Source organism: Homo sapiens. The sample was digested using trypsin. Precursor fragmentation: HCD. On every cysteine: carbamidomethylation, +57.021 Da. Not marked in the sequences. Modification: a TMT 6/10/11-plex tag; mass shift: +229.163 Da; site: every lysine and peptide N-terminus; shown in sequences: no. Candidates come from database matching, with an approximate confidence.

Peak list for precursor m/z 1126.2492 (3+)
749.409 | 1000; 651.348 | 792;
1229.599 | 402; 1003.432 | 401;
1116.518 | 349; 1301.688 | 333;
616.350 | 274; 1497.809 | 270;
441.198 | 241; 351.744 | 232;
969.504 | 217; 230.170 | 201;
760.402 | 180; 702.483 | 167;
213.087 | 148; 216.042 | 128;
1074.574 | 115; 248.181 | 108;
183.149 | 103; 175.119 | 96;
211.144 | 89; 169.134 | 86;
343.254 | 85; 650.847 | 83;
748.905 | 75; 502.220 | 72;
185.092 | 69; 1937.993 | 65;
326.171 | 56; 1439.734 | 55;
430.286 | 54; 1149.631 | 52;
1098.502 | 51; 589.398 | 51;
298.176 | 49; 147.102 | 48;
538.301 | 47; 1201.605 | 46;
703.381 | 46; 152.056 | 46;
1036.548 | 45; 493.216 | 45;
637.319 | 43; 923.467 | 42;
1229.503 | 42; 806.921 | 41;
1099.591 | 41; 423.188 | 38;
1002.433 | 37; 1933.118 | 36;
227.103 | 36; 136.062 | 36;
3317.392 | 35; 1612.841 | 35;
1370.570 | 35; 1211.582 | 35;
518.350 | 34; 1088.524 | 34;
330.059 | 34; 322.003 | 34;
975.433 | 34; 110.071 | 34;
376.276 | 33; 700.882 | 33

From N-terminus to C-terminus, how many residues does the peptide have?
Its length is 26 residues.

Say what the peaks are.
175.119: y1 +R, 589.398: y3 +GK, 702.483: y4 +L, 351.744: y4^2, 538.301: y7^2 +EED, 1301.688: y9 +PE, 651.348: y9^2, 700.882: y10^2 +V, 1497.809: y11 +P, 749.409: y11^2, 1612.841: y12 +D, 806.921: y12^2, 1937.993: y15 +PDI, 969.504: y15^2, 1074.574: y17^2 +PL, 343.254: b1 +L, 430.286: b2 +S, 616.350: b4 +AD, 703.381: b5 +S, 760.402: b6 +G, 1003.432: b7 +Y(+79.97), 1116.518: b8 +I, 1229.599: b9 +I, 1439.734: b11 +PL, 1098.502: b8-18, 1211.582: b9-18, 975.433: a7, 1088.524: a8, 1201.605: a9, 183.149: IP-28 internal, 185.092: PD-28 internal, 211.144: IP internal, 213.087: PD internal, 227.103: PE internal, 326.171: LPD internal, 441.198: PDID internal, 637.319: PDIDPV internal, 216.042: imm(Y(ph)), 230.170: whole tag

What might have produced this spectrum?
LSADSGY(+79.97)IIPLPDIDPVPEEEDLGKR (confidence 0.99)

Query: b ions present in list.
b1, b2, b4, b5, b6, b7, b8, b9 and b11.

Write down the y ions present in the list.
y1, y3, y4, y7, y9, y10, y11, y12, y15 and y17.

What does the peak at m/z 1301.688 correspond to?
The peak at m/z 1301.688 is the ion y9, which here means the last 9 residues (PEEEDLGKR), charge 1+.